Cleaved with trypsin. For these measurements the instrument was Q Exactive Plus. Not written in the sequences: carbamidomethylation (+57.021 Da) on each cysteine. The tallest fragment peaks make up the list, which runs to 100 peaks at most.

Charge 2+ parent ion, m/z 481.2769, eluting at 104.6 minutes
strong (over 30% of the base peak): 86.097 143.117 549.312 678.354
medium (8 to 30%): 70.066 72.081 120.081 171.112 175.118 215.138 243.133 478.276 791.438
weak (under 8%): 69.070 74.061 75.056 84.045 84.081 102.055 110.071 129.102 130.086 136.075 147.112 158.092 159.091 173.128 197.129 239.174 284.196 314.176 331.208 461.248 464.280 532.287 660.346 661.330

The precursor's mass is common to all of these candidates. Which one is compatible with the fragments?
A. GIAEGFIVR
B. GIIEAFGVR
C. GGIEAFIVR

Which one? B, GIIEAFGVR.

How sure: 0.99
Peak labels:
| m/z | ion |
|---|---|
| 175.118 | y1 +R |
| 331.208 | y3 +GV |
| 478.276 | y4 +F |
| 549.312 | y5 +A |
| 678.354 | y6 +E |
| 791.438 | y7 +I |
| 171.112 | b2 +GI |
| 284.196 | b3 +I |
| 158.092 | y1-NH3 |
| 461.248 | y4-NH3 |
| 532.287 | y5-NH3 |
| 660.346 | y6-H2O |
| 661.330 | y6-NH3 |
| 143.117 | a2 |
| 215.138 | internal IE-CO |
| 243.133 | internal IE |
| 72.081 | immonium V |
| 84.045 | immonium E-H2O |
| 86.097 | immonium L/I |
| 102.055 | immonium E |
| 120.081 | immonium F |